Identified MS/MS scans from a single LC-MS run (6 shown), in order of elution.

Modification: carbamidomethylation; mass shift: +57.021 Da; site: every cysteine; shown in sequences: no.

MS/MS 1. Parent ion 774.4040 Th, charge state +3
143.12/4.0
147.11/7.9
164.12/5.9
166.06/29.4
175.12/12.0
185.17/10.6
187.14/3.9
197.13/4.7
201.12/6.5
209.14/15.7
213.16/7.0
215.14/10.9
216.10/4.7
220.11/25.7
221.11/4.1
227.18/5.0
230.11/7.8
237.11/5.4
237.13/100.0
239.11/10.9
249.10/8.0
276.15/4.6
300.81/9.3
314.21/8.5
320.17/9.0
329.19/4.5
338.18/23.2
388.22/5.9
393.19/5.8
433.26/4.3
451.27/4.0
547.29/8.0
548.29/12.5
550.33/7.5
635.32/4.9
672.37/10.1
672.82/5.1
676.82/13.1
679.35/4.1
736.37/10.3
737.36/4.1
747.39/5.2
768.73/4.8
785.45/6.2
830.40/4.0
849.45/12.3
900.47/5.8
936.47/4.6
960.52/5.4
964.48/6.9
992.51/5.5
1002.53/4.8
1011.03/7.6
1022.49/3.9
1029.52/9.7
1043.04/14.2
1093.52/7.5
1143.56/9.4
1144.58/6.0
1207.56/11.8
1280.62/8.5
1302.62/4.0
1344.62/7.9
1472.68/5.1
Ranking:
#1 VHTIVISVQHNEDITLEAM[Oxidation]R [secure]
Chemical formula: C99H165N29O33S
Bond coverage: 14 of 19
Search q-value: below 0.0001
Identified fragments:
143.12/4.0 <?>
147.11/7.9 <?>
164.12/5.9 <?>
166.06/29.4 <?>
175.12/12.0 <y(1)>
185.17/10.6 <IV-CO internal>
187.14/3.9 <TI-CO internal>
197.13/4.7 <TI-H2O internal>
201.12/6.5 <IS internal>
209.14/15.7 <a(2)>
213.16/7.0 <IV internal>
215.14/10.9 <TI internal>
216.10/4.7 <?>
220.11/25.7 <?>
221.11/4.1 <HT-H2O internal>
227.18/5.0 <?>
230.11/7.8 <?>
237.11/5.4 <?>
237.13/100.0 <b(2)>
239.11/10.9 <HT internal>
249.10/8.0 <?>
276.15/4.6 <?>
300.81/9.3 <?>
314.21/8.5 <TIV internal>
320.17/9.0 <b(3)-H2O>
329.19/4.5 <y(3)-CH4SO>
338.18/23.2 <b(3)>
388.22/5.9 <?>
393.19/5.8 <y(3)>
433.26/4.3 <b(4)-H2O>
451.27/4.0 <b(4)>
547.29/8.0 <?>
548.29/12.5 <?>
550.33/7.5 <b(5)>
635.32/4.9 <y(5)>
672.37/10.1 <y(6)-CH4SO>
672.82/5.1 <y(11)²⁺>
676.82/13.1 <?>
679.35/4.1 <?>
736.37/10.3 <y(6)>
737.36/4.1 <?>
747.39/5.2 <?>
768.73/4.8 <parent-NH3³⁺>
785.45/6.2 <?>
830.40/4.0 <?>
849.45/12.3 <y(7)>
900.47/5.8 <?>
936.47/4.6 <?>
960.52/5.4 <?>
964.48/6.9 <y(8)>
992.51/5.5 <y(17)²⁺>
1002.53/4.8 <?>
1011.03/7.6 <y(18)-CH4SO²⁺>
1022.49/3.9 <?>
1029.52/9.7 <?>
1043.04/14.2 <y(18)²⁺>
1093.52/7.5 <y(9)>
1143.56/9.4 <y(10)-CH4SO>
1144.58/6.0 <?>
1207.56/11.8 <y(10)>
1280.62/8.5 <y(11)-CH4SO>
1302.62/4.0 <?>
1344.62/7.9 <y(11)>
1472.68/5.1 <y(12)>

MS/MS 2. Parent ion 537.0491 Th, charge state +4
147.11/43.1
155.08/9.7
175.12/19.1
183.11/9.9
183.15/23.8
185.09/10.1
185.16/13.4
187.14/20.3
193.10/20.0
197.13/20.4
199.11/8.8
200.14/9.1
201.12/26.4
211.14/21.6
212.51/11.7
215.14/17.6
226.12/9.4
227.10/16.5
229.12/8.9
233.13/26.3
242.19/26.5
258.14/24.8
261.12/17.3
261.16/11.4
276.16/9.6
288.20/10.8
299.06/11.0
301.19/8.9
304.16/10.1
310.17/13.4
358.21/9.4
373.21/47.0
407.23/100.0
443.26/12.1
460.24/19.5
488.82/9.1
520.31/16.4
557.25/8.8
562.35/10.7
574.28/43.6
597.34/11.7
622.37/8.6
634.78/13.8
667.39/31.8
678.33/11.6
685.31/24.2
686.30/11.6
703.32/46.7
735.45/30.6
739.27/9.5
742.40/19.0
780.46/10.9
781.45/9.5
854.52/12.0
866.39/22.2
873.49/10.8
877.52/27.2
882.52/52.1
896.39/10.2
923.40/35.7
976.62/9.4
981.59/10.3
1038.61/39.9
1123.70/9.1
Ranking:
#1 IKPTRPLGLFVGYENSPEK [secure]
Chemical formula: C99H157N25O28
Bond coverage: 11 of 18
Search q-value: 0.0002
Identified fragments:
147.11/43.1 <y(1)>
155.08/9.7 <?>
175.12/19.1 <?>
183.11/9.9 <?>
183.15/23.8 <?>
185.09/10.1 <?>
185.16/13.4 <?>
187.14/20.3 <?>
193.10/20.0 <?>
197.13/20.4 <?>
199.11/8.8 <?>
200.14/9.1 <?>
201.12/26.4 <?>
211.14/21.6 <?>
212.51/11.7 <?>
215.14/17.6 <?>
226.12/9.4 <?>
227.10/16.5 <?>
229.12/8.9 <?>
233.13/26.3 <?>
242.19/26.5 <b(2)>
258.14/24.8 <y(2)-H2O>
261.12/17.3 <?>
261.16/11.4 <?>
276.16/9.6 <y(2)>
288.20/10.8 <?>
299.06/11.0 <?>
301.19/8.9 <?>
304.16/10.1 <FVG internal>
310.17/13.4 <?>
358.21/9.4 <?>
373.21/47.0 <y(3)>
407.23/100.0 <?>
443.26/12.1 <?>
460.24/19.5 <y(4)>
488.82/9.1 <b(9)²⁺>
520.31/16.4 <?>
557.25/8.8 <y(5)-NH3>
562.35/10.7 <b(10)²⁺>
574.28/43.6 <y(5)>
597.34/11.7 <?>
622.37/8.6 <PTRPLG internal>
634.78/13.8 <?>
667.39/31.8 <?>
678.33/11.6 <?>
685.31/24.2 <y(6)-H2O>
686.30/11.6 <y(6)-NH3>
703.32/46.7 <y(6)>
735.45/30.6 <?>
739.27/9.5 <?>
742.40/19.0 <?>
780.46/10.9 <?>
781.45/9.5 <?>
854.52/12.0 <?>
866.39/22.2 <y(7)>
873.49/10.8 <?>
877.52/27.2 <?>
882.52/52.1 <?>
896.39/10.2 <?>
923.40/35.7 <y(8)>
976.62/9.4 <b(9)>
981.59/10.3 <?>
1038.61/39.9 <?>
1123.70/9.1 <b(10)>
Looks chimeric with: KKGEPGPPDCDSPLFLPYK (4+, m/z 537.02): 310.17 y(2) | 407.23 y(3) | 443.26 b(4) | 520.31 y(4) | 597.34 b(6) | 780.46 y(6) | 877.52 y(7)

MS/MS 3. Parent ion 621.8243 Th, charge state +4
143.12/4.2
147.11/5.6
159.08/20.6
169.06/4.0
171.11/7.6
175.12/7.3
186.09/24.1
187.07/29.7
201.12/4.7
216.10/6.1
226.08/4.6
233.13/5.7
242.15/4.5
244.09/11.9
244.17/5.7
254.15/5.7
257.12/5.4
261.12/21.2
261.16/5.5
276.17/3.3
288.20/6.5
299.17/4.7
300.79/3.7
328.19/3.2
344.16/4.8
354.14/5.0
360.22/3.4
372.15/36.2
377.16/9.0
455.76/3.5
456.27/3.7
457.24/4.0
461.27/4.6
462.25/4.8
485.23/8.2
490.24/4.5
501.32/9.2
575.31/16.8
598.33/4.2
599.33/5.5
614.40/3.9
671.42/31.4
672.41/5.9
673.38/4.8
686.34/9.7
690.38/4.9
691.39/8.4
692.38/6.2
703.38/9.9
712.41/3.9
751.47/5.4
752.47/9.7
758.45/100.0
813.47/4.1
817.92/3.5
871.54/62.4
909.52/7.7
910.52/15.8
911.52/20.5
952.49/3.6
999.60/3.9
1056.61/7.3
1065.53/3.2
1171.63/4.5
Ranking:
#1 LGIQTDDKGHILVDEFQNTNVK [probable]
Chemical formula: C108H174N30O37
Bond coverage: 9 of 21
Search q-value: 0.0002
Identified fragments:
143.12/4.2 <a(2)>
147.11/5.6 <y(1)>
159.08/20.6 <?>
169.06/4.0 <?>
171.11/7.6 <b(2)>
175.12/7.3 <?>
186.09/24.1 <?>
187.07/29.7 <?>
201.12/4.7 <?>
216.10/6.1 <?>
226.08/4.6 <?>
233.13/5.7 <?>
242.15/4.5 <?>
244.09/11.9 <?>
244.17/5.7 <?>
254.15/5.7 <?>
257.12/5.4 <?>
261.12/21.2 <?>
261.16/5.5 <?>
276.17/3.3 <?>
288.20/6.5 <?>
299.17/4.7 <?>
300.79/3.7 <?>
328.19/3.2 <?>
344.16/4.8 <?>
354.14/5.0 <?>
360.22/3.4 <y(3)>
372.15/36.2 <?>
377.16/9.0 <?>
455.76/3.5 <?>
456.27/3.7 <?>
457.24/4.0 <?>
461.27/4.6 <y(4)>
462.25/4.8 <?>
485.23/8.2 <?>
490.24/4.5 <y(8)²⁺>
501.32/9.2 <?>
575.31/16.8 <y(5)>
598.33/4.2 <?>
599.33/5.5 <?>
614.40/3.9 <?>
671.42/31.4 <?>
672.41/5.9 <?>
673.38/4.8 <?>
686.34/9.7 <y(6)-NH3>
690.38/4.9 <?>
691.39/8.4 <?>
692.38/6.2 <?>
703.38/9.9 <y(6)>
712.41/3.9 <?>
751.47/5.4 <?>
752.47/9.7 <?>
758.45/100.0 <?>
813.47/4.1 <?>
817.92/3.5 <b(15)²⁺>
871.54/62.4 <?>
909.52/7.7 <?>
910.52/15.8 <?>
911.52/20.5 <?>
952.49/3.6 <?>
999.60/3.9 <?>
1056.61/7.3 <?>
1065.53/3.2 <b(10)>
1171.63/4.5 <?>

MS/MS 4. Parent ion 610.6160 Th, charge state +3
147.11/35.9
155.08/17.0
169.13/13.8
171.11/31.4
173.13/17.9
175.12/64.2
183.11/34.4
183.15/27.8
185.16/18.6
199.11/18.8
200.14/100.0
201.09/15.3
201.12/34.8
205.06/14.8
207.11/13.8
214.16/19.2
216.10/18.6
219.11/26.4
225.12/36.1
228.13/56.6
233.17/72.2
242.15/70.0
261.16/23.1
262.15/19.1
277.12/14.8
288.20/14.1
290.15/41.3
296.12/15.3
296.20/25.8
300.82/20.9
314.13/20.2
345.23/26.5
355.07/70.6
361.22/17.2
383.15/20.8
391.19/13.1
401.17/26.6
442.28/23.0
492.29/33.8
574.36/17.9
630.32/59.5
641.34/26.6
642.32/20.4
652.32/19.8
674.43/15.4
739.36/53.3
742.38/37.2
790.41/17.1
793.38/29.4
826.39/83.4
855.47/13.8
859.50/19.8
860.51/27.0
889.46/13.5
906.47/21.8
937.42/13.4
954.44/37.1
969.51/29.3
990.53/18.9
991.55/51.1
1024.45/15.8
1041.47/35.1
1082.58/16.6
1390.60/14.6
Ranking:
#1 LQPTDSFSQSSCFGLR [probable]
Chemical formula: C78H120N22O27S
Bond coverage: 12 of 15
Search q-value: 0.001
Identified fragments:
147.11/35.9 <?>
155.08/17.0 <?>
169.13/13.8 <?>
171.11/31.4 <?>
173.13/17.9 <?>
175.12/64.2 <y(1)>
183.11/34.4 <?>
183.15/27.8 <?>
185.16/18.6 <?>
199.11/18.8 <?>
200.14/100.0 <?>
201.09/15.3 <?>
201.12/34.8 <?>
205.06/14.8 <?>
207.11/13.8 <?>
214.16/19.2 <a(2)>
216.10/18.6 <?>
219.11/26.4 <?>
225.12/36.1 <b(2)-NH3>
228.13/56.6 <?>
233.17/72.2 <?>
242.15/70.0 <b(2)>
261.16/23.1 <?>
262.15/19.1 <?>
277.12/14.8 <?>
288.20/14.1 <y(2)>
290.15/41.3 <?>
296.12/15.3 <PTD-H2O internal>
296.20/25.8 <?>
300.82/20.9 <?>
314.13/20.2 <PTD internal>
345.23/26.5 <y(3)>
355.07/70.6 <?>
361.22/17.2 <?>
383.15/20.8 <?>
391.19/13.1 <?>
401.17/26.6 <PTDS internal>
442.28/23.0 <?>
492.29/33.8 <y(4)>
574.36/17.9 <?>
630.32/59.5 <?>
641.34/26.6 <?>
642.32/20.4 <b(6)>
652.32/19.8 <y(5)>
674.43/15.4 <?>
739.36/53.3 <y(6)>
742.38/37.2 <?>
790.41/17.1 <?>
793.38/29.4 <?>
826.39/83.4 <y(7)>
855.47/13.8 <?>
859.50/19.8 <?>
860.51/27.0 <?>
889.46/13.5 <?>
906.47/21.8 <?>
937.42/13.4 <y(8)-NH3>
954.44/37.1 <y(8)>
969.51/29.3 <?>
990.53/18.9 <?>
991.55/51.1 <?>
1024.45/15.8 <y(9)-NH3>
1041.47/35.1 <y(9)>
1082.58/16.6 <?>
1390.60/14.6 <y(12)>

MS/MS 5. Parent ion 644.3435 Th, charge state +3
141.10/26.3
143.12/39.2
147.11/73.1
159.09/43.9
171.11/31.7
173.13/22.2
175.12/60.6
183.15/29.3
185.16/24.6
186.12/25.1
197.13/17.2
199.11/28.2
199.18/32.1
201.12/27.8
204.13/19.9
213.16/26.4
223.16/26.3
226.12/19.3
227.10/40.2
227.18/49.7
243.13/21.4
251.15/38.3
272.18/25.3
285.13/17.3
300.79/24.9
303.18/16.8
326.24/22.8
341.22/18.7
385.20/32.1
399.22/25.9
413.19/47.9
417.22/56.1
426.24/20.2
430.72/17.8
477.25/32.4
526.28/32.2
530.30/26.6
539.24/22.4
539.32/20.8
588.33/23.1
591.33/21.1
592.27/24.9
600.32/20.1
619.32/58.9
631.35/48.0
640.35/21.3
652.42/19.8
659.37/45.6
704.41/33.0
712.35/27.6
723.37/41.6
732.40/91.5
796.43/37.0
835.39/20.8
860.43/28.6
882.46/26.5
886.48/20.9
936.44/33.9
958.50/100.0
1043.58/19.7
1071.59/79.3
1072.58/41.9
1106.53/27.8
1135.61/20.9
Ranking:
#1 RDFSLLPELHALSTGM[Oxidation]K [probable]
Chemical formula: C85H139N23O26S
Bond coverage: 7 of 16
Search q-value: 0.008
Identified fragments:
141.10/26.3 <?>
143.12/39.2 <?>
147.11/73.1 <y(1)>
159.09/43.9 <?>
171.11/31.7 <?>
173.13/22.2 <?>
175.12/60.6 <?>
183.15/29.3 <?>
185.16/24.6 <?>
186.12/25.1 <?>
197.13/17.2 <?>
199.11/28.2 <?>
199.18/32.1 <?>
201.12/27.8 <?>
204.13/19.9 <?>
213.16/26.4 <?>
223.16/26.3 <?>
226.12/19.3 <?>
227.10/40.2 <?>
227.18/49.7 <?>
243.13/21.4 <?>
251.15/38.3 <?>
272.18/25.3 <?>
285.13/17.3 <?>
300.79/24.9 <?>
303.18/16.8 <?>
326.24/22.8 <?>
341.22/18.7 <?>
385.20/32.1 <?>
399.22/25.9 <?>
413.19/47.9 <?>
417.22/56.1 <?>
426.24/20.2 <?>
430.72/17.8 <y(8)²⁺>
477.25/32.4 <PELH internal>
526.28/32.2 <?>
530.30/26.6 <?>
539.24/22.4 <?>
539.32/20.8 <?>
588.33/23.1 <y(6)-CH4SO>
591.33/21.1 <a(5)>
592.27/24.9 <?>
600.32/20.1 <y(11)²⁺>
619.32/58.9 <b(5)>
631.35/48.0 <b(11)-H2O²⁺>
640.35/21.3 <b(11)²⁺>
652.42/19.8 <?>
659.37/45.6 <y(7)-CH4SO>
704.41/33.0 <a(6)>
712.35/27.6 <?>
723.37/41.6 <y(7)>
732.40/91.5 <b(6)>
796.43/37.0 <?>
835.39/20.8 <?>
860.43/28.6 <y(8)>
882.46/26.5 <?>
886.48/20.9 <?>
936.44/33.9 <?>
958.50/100.0 <b(8)>
1043.58/19.7 <?>
1071.59/79.3 <b(9)>
1072.58/41.9 <?>
1106.53/27.8 <?>
1135.61/20.9 <y(11)-CH4SO>

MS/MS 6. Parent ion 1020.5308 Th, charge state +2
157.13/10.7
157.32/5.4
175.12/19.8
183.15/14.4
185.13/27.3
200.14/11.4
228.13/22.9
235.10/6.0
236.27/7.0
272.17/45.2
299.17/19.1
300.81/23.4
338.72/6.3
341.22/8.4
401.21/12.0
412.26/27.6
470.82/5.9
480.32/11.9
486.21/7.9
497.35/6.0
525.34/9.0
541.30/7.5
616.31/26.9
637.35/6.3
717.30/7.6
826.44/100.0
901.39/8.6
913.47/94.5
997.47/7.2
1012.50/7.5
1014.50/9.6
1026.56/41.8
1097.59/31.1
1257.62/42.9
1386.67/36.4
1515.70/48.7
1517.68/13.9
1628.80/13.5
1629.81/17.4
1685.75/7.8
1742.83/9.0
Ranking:
#1 IALNLEECALSPISQEPR [secure]
Chemical formula: C87H146N24O30S
Bond coverage: 14 of 17
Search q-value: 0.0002
Identified fragments:
157.13/10.7 <a(2)>
157.32/5.4 <?>
175.12/19.8 <y(1)>
183.15/14.4 <?>
185.13/27.3 <b(2)>
200.14/11.4 <LN-CO internal>
228.13/22.9 <LN internal>
235.10/6.0 <?>
236.27/7.0 <?>
272.17/45.2 <y(2)>
299.17/19.1 <ALN internal>
300.81/23.4 <?>
338.72/6.3 <?>
341.22/8.4 <LNL internal>
401.21/12.0 <y(3)>
412.26/27.6 <b(4)>
470.82/5.9 <?>
480.32/11.9 <?>
486.21/7.9 <?>
497.35/6.0 <a(5)>
525.34/9.0 <b(5)>
541.30/7.5 <?>
616.31/26.9 <y(5)>
637.35/6.3 <b(6)-NH3>
717.30/7.6 <?>
826.44/100.0 <y(7)>
901.39/8.6 <?>
913.47/94.5 <y(8)>
997.47/7.2 <b(9)-NH3>
1012.50/7.5 <?>
1014.50/9.6 <b(9)>
1026.56/41.8 <y(9)>
1097.59/31.1 <y(10)>
1257.62/42.9 <y(11)>
1386.67/36.4 <y(12)>
1515.70/48.7 <y(13)>
1517.68/13.9 <?>
1628.80/13.5 <y(14)>
1629.81/17.4 <y(14) 13C>
1685.75/7.8 <?>
1742.83/9.0 <y(15)>

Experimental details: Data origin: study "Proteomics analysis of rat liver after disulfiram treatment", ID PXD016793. Sampled organism(s): Rattus norvegicus. Protease for the digest: trypsin. Recorded with HCD fragmentation (instrument: Q Exactive).